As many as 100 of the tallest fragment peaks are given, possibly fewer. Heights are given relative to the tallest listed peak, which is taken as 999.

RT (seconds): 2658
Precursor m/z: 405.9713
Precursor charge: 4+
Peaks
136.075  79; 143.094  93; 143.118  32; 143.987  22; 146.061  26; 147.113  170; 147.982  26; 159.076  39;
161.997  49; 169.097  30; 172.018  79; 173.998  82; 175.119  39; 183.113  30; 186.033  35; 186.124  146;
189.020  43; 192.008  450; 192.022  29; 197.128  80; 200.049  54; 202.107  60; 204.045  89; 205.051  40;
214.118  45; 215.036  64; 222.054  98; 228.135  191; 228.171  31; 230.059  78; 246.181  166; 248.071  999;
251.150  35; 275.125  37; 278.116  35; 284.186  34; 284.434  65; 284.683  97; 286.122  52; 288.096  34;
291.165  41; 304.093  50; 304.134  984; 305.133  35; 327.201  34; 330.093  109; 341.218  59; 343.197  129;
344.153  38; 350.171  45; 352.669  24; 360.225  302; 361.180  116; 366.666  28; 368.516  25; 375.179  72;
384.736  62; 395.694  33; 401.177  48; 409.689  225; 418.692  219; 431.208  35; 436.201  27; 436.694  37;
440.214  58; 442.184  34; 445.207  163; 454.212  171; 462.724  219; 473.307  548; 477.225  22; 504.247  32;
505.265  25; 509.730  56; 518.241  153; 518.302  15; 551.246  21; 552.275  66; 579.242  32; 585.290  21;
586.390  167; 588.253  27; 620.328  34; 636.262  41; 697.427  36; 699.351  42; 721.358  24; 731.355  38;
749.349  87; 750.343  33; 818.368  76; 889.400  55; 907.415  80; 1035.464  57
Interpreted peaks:
- y1 +K, 147.113
- y2 +V, 246.181
- y3 +N, 360.225
- y4 +L, 473.307
- y5 +I, 586.390
- b3 +NW[+3.9949]H, 442.184
- b4 +H, 579.242
- b5 +G, 636.262
- b6 +L, 749.349
- b6^2, 375.179
- b7^2 +S, 418.692
- b8 +A, 907.415
- b8^2, 454.212
- b9 +Q, 1035.464
- b9^2, 518.241
- y2-H2O, 228.171
- y3-NH3, 343.197
- y6-NH3, 697.427
- y7-NH3^2, 384.736
- b2-NH3, 288.096
- b6-NH3^2, 366.666
- b7-H2O, 818.368
- b7-H2O^2, 409.689
- b8-H2O, 889.400
- b8-H2O^2, 445.207
- b9-NH3^2, 509.730
- a4, 551.246
- int. LNV, 327.201
- int. ILN, 341.218
Match: NW[+3.9949]HHGLSAQILNVK
Posterior probability: 0.85
Alternative assignments: -
Formula: C72H113N23O20 | Calculated mass: 1619.8532 Da | Precursor mass error: +1.8 ppm | Intensity explained: 36% | Cleavages seen: 11 of 13 | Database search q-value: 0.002 | Protein: Isoform 5 of LIM domain-binding protein 3 (Ldb3, Q9JKS4-5) | Taxon: Mus musculus | Precursor neutral mass: 1619.856 Da | Stretches of unproven order: N1-H3

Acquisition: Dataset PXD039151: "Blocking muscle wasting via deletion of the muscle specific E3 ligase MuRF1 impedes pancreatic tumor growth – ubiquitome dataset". Species sampled: Mus musculus. Sample conditions: material: tibialis anterior muscle (pooled); extract: diGly (K-ε-GG) ubiquitin remnant peptide enrichment. Digestion: trypsin. Instrument used: Orbitrap Fusion Lumos. Fragmentation used: HCD.